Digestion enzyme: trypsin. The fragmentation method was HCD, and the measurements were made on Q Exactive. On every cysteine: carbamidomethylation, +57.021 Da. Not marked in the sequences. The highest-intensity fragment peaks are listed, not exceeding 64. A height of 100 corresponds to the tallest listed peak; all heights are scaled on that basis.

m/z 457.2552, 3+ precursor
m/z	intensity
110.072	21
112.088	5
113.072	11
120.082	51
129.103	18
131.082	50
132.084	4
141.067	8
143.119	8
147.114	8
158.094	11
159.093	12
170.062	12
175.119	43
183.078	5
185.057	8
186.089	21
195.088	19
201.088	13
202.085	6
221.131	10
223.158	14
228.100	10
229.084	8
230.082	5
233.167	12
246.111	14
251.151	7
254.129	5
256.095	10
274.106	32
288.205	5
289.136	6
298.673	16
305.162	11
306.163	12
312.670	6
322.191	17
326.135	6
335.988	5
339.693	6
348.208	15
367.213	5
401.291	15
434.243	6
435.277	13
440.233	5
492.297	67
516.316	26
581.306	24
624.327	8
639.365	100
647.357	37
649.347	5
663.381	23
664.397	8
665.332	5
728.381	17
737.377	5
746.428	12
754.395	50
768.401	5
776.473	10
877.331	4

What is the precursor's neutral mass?
Taking the proton mass 1.00728 off the m/z and then multiplying by 3 gives 1368.744 Da.

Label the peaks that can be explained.
175.12  y1
288.21  y2
401.29  y3
516.32  y4
647.36  y5
746.43  y6
195.09  b2
624.33  b6
312.67  b6 2+
158.09  y1-NH3
254.13  b5-H2O 2+
110.07  imm. H
112.09  imm. R-NH3

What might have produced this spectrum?
GHMKAVVMDLLR (0.99)

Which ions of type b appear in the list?
b2 and b6.